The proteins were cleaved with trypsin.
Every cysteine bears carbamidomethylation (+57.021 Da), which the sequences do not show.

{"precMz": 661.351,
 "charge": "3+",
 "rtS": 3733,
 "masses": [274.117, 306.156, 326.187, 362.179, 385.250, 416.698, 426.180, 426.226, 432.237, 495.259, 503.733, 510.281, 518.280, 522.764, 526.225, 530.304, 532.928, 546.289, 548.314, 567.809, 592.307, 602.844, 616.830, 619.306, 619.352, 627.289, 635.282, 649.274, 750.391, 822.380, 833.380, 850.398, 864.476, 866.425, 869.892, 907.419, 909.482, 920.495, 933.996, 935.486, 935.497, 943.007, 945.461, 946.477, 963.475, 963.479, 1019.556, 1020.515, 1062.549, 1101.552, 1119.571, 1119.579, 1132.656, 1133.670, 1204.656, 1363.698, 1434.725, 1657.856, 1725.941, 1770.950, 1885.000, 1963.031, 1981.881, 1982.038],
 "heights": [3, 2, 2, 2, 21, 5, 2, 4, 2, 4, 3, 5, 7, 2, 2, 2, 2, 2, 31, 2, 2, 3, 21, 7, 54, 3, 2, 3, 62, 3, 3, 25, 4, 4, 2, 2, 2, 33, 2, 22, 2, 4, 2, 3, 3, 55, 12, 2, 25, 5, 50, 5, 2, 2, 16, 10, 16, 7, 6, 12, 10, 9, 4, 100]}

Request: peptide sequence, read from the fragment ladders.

The 3+ precursor at m/z 661.351 corresponds to a neutral mass of 1981.031 Da.

The y ions, taken from the C-terminus, build up from water plus a proton (19.018):
y 385.250: +366.232 = an open gap
y 548.314: +163.064 = Y
y 619.352: +71.038 = A
y 750.391: +131.039 = M
y 920.495: +170.104 = a gap, perhaps A + V, or G + L/I
y 1019.556: +99.061 = V
y 1132.656: +113.100 = L/I
y 1657.856: +525.200 = an open gap
y 1770.950: +113.094 = L/I
y 1885.000: +114.050 = N
Beyond the last y ion, up to the whole peptide (MH+): 97.04 = P

The b-ion series, read from the N-terminus, with a start of 1.007 (one proton):
b 426.226: +425.219 = an open gap
b 850.398: +424.172 = an open gap
b 963.479: +113.081 = L/I
b 1062.549: +99.070 = V
b 1119.579: +57.030 = G
b 1363.698: +244.119 = a gap, perhaps F + P, or L/I + M
b 1434.725: +71.027 = A

Across the two ladders, b 426.226 to the complement of y 1657.856: 101.04 = T
Across the two ladders, b 1119.579 to the complement of y 750.391: 113.08 = L/I

Together the steps give PNLT<424.172>LVGLMAY<366.232>, with each open stretch written as its mass. Each L may be isoleucine.

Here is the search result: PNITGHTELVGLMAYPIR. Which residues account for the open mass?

- GHTE: calculated 424.171, observed 424.172
- PIR: calculated 366.238, observed 366.232
Whole peptide: calculated 1981.046 Da, measured 1981.031.

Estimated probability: 0.99
Marked peaks:
385.250,y3+
416.698,b8-H2O++
426.226,b4+
432.237,y7++
510.281,y9++
522.764,b10-H2O++
530.304,y4-H2O+
548.314,y4+
616.830,b12++
619.352,y5+
750.391,y6+
833.380,b8-NH3+
850.398,b8+
920.495,y8+
933.996,y17-H2O++
935.486,a9+
943.007,y17++
945.461,b9-H2O+
946.477,b9-NH3+
963.479,b9+
1019.556,y9+
1062.549,b10+
1101.552,b11-H2O+
1119.579,b11+
1132.656,y10+
1363.698,b13+
1434.725,b14+
1657.856,y15+
1770.950,y16+
1885.000,y17+
1982.038,prec+